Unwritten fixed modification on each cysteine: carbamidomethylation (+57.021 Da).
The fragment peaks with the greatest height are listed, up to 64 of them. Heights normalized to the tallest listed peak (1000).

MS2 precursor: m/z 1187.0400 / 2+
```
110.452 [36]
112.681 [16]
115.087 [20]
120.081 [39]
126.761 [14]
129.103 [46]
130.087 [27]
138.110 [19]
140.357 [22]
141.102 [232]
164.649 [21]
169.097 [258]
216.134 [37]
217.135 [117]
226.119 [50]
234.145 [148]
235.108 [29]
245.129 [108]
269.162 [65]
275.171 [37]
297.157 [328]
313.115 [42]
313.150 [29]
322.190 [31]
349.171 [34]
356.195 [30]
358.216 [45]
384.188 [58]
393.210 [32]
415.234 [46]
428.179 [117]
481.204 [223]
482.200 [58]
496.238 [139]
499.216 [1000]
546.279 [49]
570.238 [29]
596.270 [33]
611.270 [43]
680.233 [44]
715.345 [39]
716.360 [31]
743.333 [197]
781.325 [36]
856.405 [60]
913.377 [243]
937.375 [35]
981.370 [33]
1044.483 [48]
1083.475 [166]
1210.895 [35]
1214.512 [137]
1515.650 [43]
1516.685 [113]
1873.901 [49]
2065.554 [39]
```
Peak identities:
m/z 120.081: immonium F
m/z 129.103: y1-18
m/z 130.087: y1-17
m/z 216.134: y2-18
m/z 234.145: y2
m/z 349.171: y3
m/z 415.234: internal PFLG
m/z 428.179: internal QSDP
m/z 496.238: y4
m/z 611.270: y5
m/z 781.325: y7-18
m/z 913.377: y9
m/z 1083.475: y11
m/z 1214.512: y12
m/z 1515.650: y15
Proposed peptide: [Acetyl]-AGQSDPFLGMIMGLGGGMDFDSK (90%)
Modified residues: acetylation on the N-terminus
Elemental formula: C102H157N25O34S3
Precursor mass error: +7.1 ppm
Matched intensity: 26%
Bond coverage: 8 of 22
Order taken from the database: A1-L8, G9-I11, G13-L14, G15-M18, S22-K23

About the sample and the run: Sample origin: Homo sapiens. Digest: trypsin. Fragmentation | HCD.